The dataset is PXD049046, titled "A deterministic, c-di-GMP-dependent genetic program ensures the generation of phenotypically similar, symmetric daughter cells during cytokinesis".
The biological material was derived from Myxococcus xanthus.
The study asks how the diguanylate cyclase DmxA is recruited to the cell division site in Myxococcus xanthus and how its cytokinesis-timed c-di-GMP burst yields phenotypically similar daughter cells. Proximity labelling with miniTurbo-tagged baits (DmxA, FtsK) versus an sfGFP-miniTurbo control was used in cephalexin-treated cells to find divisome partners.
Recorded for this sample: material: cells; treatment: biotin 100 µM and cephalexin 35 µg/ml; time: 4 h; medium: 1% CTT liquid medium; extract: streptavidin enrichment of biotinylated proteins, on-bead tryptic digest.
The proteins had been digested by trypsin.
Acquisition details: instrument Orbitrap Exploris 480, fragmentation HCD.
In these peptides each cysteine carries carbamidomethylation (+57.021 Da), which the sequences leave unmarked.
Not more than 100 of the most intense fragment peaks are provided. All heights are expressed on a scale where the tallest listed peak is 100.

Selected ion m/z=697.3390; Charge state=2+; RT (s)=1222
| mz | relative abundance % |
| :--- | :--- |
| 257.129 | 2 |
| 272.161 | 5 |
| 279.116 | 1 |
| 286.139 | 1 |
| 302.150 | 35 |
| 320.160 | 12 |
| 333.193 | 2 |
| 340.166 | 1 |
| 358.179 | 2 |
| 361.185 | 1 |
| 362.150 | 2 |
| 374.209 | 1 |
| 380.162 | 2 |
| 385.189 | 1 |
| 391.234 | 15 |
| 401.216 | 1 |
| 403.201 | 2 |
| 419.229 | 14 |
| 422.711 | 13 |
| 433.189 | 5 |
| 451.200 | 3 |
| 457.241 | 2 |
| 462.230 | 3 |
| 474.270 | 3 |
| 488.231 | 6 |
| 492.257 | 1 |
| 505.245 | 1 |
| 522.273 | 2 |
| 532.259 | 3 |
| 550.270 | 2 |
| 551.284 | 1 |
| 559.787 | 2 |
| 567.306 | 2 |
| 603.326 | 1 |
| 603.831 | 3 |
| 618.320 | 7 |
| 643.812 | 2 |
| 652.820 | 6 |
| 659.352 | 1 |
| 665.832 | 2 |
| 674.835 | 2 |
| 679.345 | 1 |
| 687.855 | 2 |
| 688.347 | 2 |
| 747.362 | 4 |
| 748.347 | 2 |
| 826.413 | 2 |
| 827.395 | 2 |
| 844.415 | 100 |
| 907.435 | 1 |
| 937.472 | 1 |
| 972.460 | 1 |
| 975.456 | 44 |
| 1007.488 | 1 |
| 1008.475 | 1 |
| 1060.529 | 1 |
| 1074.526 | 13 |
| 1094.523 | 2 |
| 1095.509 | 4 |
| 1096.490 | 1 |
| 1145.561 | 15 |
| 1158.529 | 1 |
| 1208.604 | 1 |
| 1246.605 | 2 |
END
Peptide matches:
#1 FTAVMPEGVTGER, near certain
Mods: none | Calculated monoisotopic mass: 1392.6708 Da | Matched intensity: 80% | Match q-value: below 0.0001 | Measured neutral mass: 1392.663 Da | Residues whose order the peaks leave open: G8-V9, G11-R13
Explained peaks: 272.161 is internal TAV, 286.139 is internal EGV, 302.150 is b3-H2O, 320.160 is b3, 361.185 is y3, 391.234 is a4, 401.216 is b4-H2O, 403.201 is internal TAVM, 419.229 is b4, 422.711 is y8^2, 462.230 is y4, 488.231 is y9^2, 522.273 is a5, 532.259 is b5-H2O, 550.270 is b5, 618.320 is y6, 747.362 is y7, 827.395 is y8-NH3, 844.415 is y8, 975.456 is y9, 1074.526 is y10, 1145.561 is y11, 1246.605 is y12